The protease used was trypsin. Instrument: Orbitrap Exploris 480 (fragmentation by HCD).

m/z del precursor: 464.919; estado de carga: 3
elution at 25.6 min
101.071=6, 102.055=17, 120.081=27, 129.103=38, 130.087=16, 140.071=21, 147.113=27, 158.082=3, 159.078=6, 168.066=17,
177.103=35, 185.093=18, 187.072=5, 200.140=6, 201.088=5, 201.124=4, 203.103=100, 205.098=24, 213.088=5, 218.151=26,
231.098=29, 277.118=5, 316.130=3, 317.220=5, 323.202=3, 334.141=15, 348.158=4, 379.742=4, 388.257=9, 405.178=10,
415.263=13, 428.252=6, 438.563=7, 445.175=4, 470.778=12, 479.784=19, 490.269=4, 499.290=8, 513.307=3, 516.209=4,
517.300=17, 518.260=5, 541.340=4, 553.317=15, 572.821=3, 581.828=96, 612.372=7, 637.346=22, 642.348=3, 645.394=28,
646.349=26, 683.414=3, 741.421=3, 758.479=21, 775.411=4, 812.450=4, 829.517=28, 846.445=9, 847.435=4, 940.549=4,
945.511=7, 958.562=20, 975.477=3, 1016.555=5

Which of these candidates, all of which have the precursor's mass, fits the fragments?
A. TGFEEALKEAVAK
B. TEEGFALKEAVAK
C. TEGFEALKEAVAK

TEGFEALKEAVAK, listed as C.

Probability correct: 0.99
Labelled peaks: 203.103 [a2], 581.828 [y11^2], 129.103 [y1-18], 177.103 [internal GF-28], 231.098 [b2], 645.394 [y6], 829.517 [y8], 120.081 [imm F], 147.113 [y1], 218.151 [y2], 646.349 [y12^2], 205.098 [internal GF], 637.346 [y12-18^2], 758.479 [y7], 958.562 [y9], 479.784 [y9^2], 517.300 [y5], 102.055 [imm E], 130.087 [y1-17], 334.141 [internal EGF], 553.317 [y10^2], 415.263 [y8^2], 470.778 [y9-18^2], 405.178 [internal GFEA], 388.257 [y4], 499.290 [y5-18], 200.140 [y2-18], 428.252 [internal KEAV], 159.078 [internal EG-28], 213.088 [b2-18], 187.072 [internal EG], 277.118 [internal FE], 201.088 [internal EA], 317.220 [y3], 379.742 [y7^2], 348.158 [internal FEA], 201.124 [y2-17], 940.549 [y9-18], 323.202 [y6^2], 572.821 [y11-18^2], 316.130 [internal EGF-18]